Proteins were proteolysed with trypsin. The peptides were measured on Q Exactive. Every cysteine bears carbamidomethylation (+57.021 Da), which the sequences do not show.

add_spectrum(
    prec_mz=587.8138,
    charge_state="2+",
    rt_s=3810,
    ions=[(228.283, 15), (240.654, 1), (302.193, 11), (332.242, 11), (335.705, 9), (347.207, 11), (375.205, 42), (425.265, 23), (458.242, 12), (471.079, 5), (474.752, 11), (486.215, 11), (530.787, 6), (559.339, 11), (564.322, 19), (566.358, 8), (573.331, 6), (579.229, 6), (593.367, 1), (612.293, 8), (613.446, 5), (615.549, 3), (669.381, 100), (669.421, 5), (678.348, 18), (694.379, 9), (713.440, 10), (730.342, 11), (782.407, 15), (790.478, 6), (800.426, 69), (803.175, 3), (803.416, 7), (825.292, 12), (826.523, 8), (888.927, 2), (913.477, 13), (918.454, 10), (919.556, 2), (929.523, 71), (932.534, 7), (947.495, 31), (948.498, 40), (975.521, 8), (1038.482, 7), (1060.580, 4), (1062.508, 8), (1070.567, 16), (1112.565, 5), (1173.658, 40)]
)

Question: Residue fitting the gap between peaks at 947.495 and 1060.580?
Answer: A difference of 113.085 is observed; it matches leucine or isoleucine (L/I), residue mass 113.084.

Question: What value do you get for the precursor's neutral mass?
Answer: Multiplying (m/z − 1.00728) by 2 gives a neutral mass of 1173.613 Da.

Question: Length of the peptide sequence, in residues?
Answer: Length: 9 residues.

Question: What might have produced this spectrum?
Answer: NLFMPFIHR
ID confidence: almost certain, 99%
Competing matches: -

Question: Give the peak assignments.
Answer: 669.381 -> y5, 800.426 -> y6, 375.205 -> b3, 947.495 -> y7, 425.265 -> y3, 347.207 -> a3, 530.787 -> y8 2+, 1060.580 -> y8

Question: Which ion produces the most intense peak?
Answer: The peak at m/z 669.381 is assigned to y5, which represents the last 5 residues (PFIHR), charge 1+.